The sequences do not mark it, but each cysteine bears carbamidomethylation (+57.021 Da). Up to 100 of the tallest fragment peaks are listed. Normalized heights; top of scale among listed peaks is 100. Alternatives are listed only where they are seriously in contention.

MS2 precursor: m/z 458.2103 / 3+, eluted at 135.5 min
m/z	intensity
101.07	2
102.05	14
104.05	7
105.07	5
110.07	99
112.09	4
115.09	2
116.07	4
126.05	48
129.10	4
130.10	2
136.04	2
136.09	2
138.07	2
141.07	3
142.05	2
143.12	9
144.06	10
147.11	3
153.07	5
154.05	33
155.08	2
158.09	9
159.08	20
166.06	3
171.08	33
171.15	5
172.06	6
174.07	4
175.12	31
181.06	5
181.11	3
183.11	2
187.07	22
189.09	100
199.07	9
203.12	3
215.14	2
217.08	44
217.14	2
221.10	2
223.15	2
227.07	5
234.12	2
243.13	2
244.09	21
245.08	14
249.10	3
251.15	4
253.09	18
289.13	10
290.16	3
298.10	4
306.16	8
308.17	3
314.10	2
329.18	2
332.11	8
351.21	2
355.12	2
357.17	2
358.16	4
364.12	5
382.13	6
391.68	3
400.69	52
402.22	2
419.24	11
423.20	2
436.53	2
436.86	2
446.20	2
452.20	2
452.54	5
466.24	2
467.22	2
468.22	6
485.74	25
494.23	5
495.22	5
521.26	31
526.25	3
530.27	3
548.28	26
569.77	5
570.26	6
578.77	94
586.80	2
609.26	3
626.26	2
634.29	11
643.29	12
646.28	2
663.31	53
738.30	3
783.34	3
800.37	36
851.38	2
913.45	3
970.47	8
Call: SEDAGLHDELMR
P(correct): 99%
Competing matches: none
Elemental formula: C55H89N17O22S; Error: +0.1 ppm; Explained intensity: 77%; Cleavages seen: 11 of 11; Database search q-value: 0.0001; Neutral mass: 1371.609 Da; Order not shown by the fragments: none
Peaks accounted for:
| m/z | ion |
|---|---|
| 102.05 | imm. E |
| 104.05 | imm. M |
| 110.07 | imm. H |
| 112.09 | imm. R-NH3 |
| 158.09 | y(1)-NH3 |
| 159.08 | int(DA-CO) |
| 175.12 | y(1) |
| 187.07 | int(DA) |
| 189.09 | a(2) |
| 199.07 | b(2)-H2O |
| 215.14 | int(EL-CO) |
| 217.08 | b(2) |
| 223.15 | int(LH-CO) |
| 227.07 | int(ED-H2O) |
| 243.13 | int(EL) |
| 244.09 | int(DAG) |
| 245.08 | int(ED) |
| 251.15 | int(LH) |
| 253.09 | int(HD) |
| 289.13 | y(2)-NH3 |
| 306.16 | y(2) |
| 308.17 | int(GLH) |
| 314.10 | b(3)-H2O |
| 332.11 | b(3) |
| 357.17 | int(DAGL) |
| 358.16 | int(DEL) |
| 364.12 | int(HDE-H2O) |
| 382.13 | int(HDE) |
| 391.68 | y(6)-H2O++ |
| 400.69 | y(6)++ |
| 402.22 | y(3)-NH3 |
| 419.24 | y(3) |
| 423.20 | int(GLHD) |
| 452.20 | prec-H2O+++ |
| 485.74 | y(8)++ |
| 495.22 | int(LHDE) |
| 521.26 | y(9)++ |
| 530.27 | y(4)-H2O |
| 548.28 | y(4) |
| 569.77 | y(10)-H2O++ |
| 570.26 | y(10)-NH3++ |
| 578.77 | y(10)++ |
| 634.29 | y(11)-H2O++ |
| 643.29 | y(11)++ |
| 646.28 | y(5)-NH3 |
| 663.31 | y(5) |
| 783.34 | y(6)-NH3 |
| 800.37 | y(6) |
| 913.45 | y(7) |
| 970.47 | y(8) |

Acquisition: The biological source of the sample is Brugia malayi. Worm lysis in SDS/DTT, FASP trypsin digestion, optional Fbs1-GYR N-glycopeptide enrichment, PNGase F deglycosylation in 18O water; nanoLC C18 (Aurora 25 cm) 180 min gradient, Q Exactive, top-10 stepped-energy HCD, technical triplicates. The proteins underwent trypsin digestion. Instrument | Q Exactive.